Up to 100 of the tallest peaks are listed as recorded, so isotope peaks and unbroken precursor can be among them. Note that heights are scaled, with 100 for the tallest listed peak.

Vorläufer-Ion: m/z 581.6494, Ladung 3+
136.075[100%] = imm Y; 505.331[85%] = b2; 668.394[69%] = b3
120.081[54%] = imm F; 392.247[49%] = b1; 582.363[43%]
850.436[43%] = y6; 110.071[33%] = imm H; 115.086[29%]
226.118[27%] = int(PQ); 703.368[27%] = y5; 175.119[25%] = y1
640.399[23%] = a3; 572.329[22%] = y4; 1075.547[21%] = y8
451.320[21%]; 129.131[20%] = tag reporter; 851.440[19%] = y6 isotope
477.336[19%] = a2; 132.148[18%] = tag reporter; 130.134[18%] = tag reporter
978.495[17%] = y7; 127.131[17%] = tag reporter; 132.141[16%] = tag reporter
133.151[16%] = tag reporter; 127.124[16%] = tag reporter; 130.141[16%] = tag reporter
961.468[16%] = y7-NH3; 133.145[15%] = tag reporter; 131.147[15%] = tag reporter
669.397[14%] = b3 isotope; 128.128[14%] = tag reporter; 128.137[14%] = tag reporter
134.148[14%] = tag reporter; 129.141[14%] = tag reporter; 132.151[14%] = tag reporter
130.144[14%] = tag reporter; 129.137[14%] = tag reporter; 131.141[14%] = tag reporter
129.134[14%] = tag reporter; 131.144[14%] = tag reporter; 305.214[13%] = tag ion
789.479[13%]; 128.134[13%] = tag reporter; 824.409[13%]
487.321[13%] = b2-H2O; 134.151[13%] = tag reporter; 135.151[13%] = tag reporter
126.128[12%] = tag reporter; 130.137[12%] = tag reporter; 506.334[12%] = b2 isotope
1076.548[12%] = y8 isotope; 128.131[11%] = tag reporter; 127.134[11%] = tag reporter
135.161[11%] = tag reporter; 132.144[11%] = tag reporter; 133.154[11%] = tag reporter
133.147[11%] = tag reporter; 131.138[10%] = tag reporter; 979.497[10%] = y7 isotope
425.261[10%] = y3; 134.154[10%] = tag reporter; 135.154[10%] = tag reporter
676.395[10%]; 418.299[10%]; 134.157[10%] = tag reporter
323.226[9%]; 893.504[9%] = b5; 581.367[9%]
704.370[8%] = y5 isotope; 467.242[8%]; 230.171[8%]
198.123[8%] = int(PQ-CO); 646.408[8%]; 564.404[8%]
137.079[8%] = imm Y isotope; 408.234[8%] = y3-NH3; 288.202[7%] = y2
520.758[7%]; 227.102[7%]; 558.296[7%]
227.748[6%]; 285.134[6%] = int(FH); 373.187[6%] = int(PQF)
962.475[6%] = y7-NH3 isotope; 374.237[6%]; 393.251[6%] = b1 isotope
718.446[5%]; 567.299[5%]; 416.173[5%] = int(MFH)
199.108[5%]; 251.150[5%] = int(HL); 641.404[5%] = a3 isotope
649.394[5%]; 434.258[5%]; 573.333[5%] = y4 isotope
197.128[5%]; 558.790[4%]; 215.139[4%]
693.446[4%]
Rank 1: (+304.21)-SLYPQFMFHLR
Estimated confidence: 0.99
Modifications: a TMTpro tag on the N-terminus
Matched intensity: 83%
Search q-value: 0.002
Measured neutral mass: 1741.926 Da
Termini: one end was not made by the enzyme
Order not fixed by the main ion series: none

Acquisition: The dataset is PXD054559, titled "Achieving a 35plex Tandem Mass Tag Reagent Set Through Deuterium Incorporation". Sample organism: Homo sapiens. Cell lysis in 8 M urea/EPPS, reduction (TCEP), alkylation (iodoacetamide), chloroform-methanol precipitation, Lys-C/trypsin digestion, TMTpro/TMTproD labelling with bridge channel, pooling, Sep-Pak desalting; Orbitrap Exploris 480 / Eclipse LC-MS/MS. Protease used: trypsin. Peptide fragmentation: HCD.